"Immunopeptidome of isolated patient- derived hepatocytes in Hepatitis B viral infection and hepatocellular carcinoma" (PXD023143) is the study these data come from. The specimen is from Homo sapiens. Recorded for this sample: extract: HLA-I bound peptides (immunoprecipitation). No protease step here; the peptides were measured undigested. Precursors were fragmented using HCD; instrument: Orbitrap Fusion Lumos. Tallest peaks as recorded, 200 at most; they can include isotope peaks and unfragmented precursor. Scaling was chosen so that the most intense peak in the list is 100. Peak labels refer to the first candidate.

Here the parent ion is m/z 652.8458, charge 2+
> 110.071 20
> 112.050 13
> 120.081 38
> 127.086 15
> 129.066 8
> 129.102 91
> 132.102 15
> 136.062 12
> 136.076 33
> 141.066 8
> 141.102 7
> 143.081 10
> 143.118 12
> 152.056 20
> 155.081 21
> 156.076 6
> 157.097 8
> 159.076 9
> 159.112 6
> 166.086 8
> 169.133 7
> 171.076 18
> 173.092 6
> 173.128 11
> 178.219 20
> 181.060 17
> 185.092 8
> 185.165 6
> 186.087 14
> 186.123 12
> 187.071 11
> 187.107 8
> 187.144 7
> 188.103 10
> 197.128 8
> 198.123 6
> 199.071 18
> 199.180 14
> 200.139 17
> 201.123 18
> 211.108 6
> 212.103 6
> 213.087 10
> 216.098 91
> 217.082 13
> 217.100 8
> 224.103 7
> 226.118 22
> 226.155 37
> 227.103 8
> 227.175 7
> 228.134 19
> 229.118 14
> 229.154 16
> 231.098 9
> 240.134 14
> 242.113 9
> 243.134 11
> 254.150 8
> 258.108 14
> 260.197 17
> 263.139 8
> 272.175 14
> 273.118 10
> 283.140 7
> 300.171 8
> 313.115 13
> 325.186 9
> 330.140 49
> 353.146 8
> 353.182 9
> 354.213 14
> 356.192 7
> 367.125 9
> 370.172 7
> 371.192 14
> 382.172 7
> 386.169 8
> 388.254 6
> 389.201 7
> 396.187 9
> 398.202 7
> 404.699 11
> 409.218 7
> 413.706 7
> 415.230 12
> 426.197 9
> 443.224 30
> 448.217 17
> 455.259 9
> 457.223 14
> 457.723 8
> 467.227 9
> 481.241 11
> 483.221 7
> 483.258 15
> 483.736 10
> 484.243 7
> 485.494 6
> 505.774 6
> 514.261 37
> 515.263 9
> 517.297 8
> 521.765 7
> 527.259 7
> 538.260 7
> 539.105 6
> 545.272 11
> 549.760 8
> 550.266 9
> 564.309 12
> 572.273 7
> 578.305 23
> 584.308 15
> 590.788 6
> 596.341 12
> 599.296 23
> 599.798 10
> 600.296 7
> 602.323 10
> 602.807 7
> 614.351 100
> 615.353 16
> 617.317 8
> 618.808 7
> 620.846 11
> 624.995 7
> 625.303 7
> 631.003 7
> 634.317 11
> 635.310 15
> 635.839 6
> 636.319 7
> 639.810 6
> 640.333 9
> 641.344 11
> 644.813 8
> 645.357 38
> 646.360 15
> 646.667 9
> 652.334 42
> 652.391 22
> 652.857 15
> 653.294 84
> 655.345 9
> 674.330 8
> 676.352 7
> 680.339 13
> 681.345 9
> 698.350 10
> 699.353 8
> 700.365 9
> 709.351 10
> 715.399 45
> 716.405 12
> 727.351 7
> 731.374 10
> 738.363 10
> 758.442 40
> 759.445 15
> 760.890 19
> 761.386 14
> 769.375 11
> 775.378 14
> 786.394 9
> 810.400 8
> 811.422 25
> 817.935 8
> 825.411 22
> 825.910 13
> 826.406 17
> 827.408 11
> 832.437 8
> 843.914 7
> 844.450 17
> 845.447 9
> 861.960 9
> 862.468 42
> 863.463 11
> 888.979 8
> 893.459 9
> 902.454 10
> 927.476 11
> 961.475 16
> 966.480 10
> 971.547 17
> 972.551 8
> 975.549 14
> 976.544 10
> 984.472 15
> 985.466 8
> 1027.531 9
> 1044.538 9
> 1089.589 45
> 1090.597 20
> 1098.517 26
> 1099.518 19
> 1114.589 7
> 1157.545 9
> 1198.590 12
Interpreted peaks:
y5 614.35
b2 216.10
b3 330.14
y6 715.40
y9 1089.59
y7 862.47
imm. F 120.08
b9-NH3(2+) 514.26
b4 443.22
y9 isotope 1090.60
b2-NH3 199.07
y7-H2O 844.45
y5 isotope 615.35
PKQE internal 483.26
y1 132.10
PKQ internal 354.21
y8 975.55
y3-H2O 371.19
b3-NH3 313.12
y6 isotope 716.41
y5-H2O 596.34
a4 415.23
y2-H2O 243.13
a2 188.10
TPKQ internal 455.26
b4-NH3 426.20
y7-H2O isotope 845.45
b9 1044.54
y4 517.30
b2 isotope 217.10
y3 389.20
QNL internal 356.19
Proposed peptides:
#1 SQNLFTPKQEI - firm, 99%
Mods: none
Elemental formula: C58H93N15O19
Precursor error: -0.1 ppm
Protein match: Dolichyl-diphosphooligosaccharide--protein glycosyltransferase subunit 2 (RPN2, P04844)
Stretches of unproven order: S1-Q2